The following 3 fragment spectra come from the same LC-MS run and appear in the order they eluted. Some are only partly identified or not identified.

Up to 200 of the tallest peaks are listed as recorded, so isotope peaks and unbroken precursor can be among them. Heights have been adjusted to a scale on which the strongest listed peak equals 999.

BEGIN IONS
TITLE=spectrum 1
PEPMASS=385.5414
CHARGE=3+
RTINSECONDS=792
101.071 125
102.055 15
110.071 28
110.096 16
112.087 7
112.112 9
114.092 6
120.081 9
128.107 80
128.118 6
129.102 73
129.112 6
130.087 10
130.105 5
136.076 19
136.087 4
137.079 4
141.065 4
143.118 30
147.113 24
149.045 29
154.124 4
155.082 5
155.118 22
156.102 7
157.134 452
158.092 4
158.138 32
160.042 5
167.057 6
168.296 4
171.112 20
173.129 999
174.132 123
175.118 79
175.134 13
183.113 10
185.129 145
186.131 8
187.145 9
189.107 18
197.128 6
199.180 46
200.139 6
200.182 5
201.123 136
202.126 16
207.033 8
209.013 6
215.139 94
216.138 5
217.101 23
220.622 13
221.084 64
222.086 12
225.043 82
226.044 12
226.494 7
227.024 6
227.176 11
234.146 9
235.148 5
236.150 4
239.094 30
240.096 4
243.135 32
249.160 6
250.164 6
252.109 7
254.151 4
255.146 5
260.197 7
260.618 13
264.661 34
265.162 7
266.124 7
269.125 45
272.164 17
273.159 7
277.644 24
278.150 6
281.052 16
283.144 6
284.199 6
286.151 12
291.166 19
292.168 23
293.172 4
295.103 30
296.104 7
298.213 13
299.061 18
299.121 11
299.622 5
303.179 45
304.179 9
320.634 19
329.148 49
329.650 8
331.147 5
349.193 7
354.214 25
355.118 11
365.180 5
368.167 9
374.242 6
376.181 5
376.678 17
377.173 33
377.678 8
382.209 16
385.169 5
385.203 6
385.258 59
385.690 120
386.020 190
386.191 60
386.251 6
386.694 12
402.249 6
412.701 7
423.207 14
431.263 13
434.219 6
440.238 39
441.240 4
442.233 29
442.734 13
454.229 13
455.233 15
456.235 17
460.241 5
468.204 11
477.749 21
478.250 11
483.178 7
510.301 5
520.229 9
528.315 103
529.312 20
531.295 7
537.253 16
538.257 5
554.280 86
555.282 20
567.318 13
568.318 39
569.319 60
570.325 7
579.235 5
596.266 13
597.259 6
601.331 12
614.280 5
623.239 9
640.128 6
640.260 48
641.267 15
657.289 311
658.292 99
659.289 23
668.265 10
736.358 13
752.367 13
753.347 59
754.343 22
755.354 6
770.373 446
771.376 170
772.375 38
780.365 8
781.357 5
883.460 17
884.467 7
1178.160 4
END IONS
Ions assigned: no ion series assigned
Proposed sequence: no reliable match

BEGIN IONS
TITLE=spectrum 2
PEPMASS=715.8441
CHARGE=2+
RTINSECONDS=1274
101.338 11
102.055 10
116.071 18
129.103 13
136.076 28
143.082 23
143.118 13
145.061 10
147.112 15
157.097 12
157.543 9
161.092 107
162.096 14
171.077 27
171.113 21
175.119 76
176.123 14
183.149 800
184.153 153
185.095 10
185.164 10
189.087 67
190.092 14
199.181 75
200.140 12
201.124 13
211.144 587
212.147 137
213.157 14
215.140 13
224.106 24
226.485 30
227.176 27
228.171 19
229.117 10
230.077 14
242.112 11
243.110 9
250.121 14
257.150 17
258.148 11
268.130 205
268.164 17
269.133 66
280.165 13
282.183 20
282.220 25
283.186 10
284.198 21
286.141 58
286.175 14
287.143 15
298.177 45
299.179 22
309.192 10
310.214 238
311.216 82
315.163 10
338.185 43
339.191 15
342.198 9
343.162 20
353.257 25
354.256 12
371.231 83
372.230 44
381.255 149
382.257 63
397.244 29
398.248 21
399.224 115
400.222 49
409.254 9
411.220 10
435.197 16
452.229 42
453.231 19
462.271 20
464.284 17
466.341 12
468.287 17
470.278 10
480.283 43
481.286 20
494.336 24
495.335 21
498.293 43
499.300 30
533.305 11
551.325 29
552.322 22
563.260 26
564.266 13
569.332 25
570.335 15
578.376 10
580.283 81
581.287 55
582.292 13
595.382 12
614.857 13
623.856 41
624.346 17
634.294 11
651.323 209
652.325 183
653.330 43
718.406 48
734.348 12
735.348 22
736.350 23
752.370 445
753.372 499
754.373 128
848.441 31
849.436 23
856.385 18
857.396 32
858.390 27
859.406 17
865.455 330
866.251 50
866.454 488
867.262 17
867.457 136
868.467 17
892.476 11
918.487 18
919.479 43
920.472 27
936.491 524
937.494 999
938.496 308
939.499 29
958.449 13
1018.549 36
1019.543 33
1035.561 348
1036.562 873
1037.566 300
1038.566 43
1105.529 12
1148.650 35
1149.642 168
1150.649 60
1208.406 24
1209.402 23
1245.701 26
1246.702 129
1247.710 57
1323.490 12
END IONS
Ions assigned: no ion series assigned
Proposed sequence: not identified

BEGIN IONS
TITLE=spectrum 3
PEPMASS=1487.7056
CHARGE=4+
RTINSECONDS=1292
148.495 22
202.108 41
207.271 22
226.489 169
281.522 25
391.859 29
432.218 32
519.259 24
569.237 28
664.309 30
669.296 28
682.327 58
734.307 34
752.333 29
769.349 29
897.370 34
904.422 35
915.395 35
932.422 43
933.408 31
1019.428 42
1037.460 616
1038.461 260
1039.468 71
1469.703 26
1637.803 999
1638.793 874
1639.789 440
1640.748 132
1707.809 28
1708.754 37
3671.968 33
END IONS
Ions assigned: no ion series assigned
Proposed sequence: no reliable match

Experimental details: Derived from Saccharomyces cerevisiae. Recorded for this sample: strain: W303 background; material: cell extract immunoprecipitate; time: mid S-phase; extract: IgG immunoprecipitation, gel lane cut into 40 slices. The peptides come from proteins digested with trypsin. The mass spectrometer was Orbitrap Exploris 480.